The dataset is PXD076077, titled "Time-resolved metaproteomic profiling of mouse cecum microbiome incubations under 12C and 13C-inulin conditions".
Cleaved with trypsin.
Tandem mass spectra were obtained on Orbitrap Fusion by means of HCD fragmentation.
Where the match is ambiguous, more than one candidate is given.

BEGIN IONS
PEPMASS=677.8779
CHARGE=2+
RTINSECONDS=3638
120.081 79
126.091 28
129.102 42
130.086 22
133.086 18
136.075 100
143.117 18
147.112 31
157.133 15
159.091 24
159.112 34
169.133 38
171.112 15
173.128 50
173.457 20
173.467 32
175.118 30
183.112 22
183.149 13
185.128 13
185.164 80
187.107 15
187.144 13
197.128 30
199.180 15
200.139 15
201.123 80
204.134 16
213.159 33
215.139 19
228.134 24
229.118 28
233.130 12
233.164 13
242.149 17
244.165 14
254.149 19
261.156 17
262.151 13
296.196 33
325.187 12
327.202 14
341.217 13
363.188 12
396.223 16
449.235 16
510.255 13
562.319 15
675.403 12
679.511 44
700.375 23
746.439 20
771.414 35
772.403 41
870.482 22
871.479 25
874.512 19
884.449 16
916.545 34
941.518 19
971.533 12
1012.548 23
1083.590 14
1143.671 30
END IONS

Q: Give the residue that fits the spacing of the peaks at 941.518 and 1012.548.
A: With a residue mass of 71.037, alanine (A) matches the gap of 71.030.

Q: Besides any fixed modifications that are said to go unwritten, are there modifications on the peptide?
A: No modifications to list.

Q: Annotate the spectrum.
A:
175.12  y1+ +R
700.38  y5+
771.41  y6+ +A
870.48  y7+ +V
941.52  y8+ +A
1012.55  y9+ +A
1083.59  y10+ +A
254.15  b3-H2O+
325.19  b4-H2O+
396.22  b5-H2O+
244.17  a3+
159.09  imm W

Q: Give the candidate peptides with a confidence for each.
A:
1. ASIAAAVAPLEWR	fairly high, 95%

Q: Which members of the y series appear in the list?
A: y1, y5, y6, y7, y8, y9 and y10.